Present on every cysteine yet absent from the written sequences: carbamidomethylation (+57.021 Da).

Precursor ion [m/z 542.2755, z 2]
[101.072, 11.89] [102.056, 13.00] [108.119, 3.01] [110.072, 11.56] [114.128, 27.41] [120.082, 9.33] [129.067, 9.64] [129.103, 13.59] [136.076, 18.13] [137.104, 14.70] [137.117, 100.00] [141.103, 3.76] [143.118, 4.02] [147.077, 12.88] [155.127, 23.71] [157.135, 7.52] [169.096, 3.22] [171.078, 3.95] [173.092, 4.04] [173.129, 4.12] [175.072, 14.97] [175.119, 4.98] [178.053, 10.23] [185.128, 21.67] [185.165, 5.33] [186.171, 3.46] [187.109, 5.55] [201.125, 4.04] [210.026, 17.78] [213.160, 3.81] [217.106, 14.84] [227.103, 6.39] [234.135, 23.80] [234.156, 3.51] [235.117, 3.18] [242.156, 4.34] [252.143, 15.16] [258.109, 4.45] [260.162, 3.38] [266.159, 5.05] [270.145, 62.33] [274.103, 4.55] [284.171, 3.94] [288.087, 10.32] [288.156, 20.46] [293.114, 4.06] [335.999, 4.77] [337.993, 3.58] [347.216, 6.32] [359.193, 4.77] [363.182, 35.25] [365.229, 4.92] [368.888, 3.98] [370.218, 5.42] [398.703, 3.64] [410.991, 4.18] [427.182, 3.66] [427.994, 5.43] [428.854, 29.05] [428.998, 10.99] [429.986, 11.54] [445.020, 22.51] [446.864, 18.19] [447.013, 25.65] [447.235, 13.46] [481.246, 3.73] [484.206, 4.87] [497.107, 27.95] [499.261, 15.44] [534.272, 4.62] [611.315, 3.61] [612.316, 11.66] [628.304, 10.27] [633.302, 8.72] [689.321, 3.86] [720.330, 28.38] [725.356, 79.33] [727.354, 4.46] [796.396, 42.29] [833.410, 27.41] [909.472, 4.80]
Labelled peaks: 137.117 y_1-H2O | 725.356 y_6 | 270.145 b_3-H2O | 796.396 y_7 | 363.182 y_6++ | 155.127 y_1 | 288.156 b_3 | 499.261 y_4 | 175.072 b_2 | 102.056 immonium E | 147.077 a_2 | 101.072 immonium Q | 628.304 y_5 | 370.218 y_3 | 484.206 PEEQ internal | 909.472 y_8 | 359.193 b_4 | 242.156 y_2 | 481.246 y_4-H2O | 427.182 APEE internal | 398.703 y_7++ | 260.162 a_3
Match: SSIAPEEQSK[+8.0142]
Reliability: near certain
Precursor error: +2.7 ppm; Intensity explained: 44%; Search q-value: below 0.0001; Protein: Protein lin-28 homolog B (LIN28B, Q6ZN17); Location: 230-239; Precursor neutral mass: 1082.536 Da; Stretches of unproven order: none

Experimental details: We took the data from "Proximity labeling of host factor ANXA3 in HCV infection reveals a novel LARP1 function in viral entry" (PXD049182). The sample: organism: Homo sapiens; hepatitis C virus; strain: Huh7.5; material: cell lysate streptavidin pull-down; extract: biotinylated proteins, streptavidin enrichment, in-gel trypsin digest. Protease: trypsin. Instrument = Q Exactive; fragmentation = HCD.